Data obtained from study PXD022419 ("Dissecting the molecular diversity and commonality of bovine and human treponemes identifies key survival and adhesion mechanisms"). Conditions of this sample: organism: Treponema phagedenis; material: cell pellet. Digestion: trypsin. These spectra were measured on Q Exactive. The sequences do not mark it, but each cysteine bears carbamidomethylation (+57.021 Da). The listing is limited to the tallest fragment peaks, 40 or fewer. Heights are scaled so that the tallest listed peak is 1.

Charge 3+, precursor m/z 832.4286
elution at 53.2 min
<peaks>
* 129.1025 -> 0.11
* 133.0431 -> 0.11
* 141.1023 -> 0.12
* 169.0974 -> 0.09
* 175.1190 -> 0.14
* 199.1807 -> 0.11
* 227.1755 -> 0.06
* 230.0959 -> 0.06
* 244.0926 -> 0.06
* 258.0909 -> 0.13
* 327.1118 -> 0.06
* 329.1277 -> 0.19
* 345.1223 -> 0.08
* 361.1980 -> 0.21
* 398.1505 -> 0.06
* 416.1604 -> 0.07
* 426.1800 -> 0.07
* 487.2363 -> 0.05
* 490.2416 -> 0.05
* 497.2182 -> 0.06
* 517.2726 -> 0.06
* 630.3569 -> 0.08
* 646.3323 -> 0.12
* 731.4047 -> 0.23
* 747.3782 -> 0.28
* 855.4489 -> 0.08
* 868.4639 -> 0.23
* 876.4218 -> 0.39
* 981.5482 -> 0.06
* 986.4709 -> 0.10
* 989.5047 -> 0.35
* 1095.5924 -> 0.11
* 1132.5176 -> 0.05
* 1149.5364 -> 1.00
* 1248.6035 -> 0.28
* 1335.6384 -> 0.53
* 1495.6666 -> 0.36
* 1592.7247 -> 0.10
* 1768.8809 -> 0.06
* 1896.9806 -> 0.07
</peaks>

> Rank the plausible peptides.
ILENEKTDSEIQNLHTLLNDR
ID confidence: 0.99

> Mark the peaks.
{"868.4639": "y7", "731.4047": "y6", "175.1190": "y1", "1095.5924": "y9", "199.1807": "a2", "630.3569": "y5", "1896.9806": "y16", "1768.8809": "y15", "227.1755": "b2", "981.5482": "y8", "517.2726": "y4"}
Likely co-fragmented peptide: APCSVCIETGVEWR, charge 2, m/z 832.38; its peaks: b2 169.0974, b3 329.1277, y2 361.1980, b4 416.1604, y3 490.2416, y5 646.3323, y6 747.3782, y7 876.4218, y8 989.5047, y9 1149.5364, y10 1248.6035, y11 1335.6384, y12 1495.6666, y13 1592.7247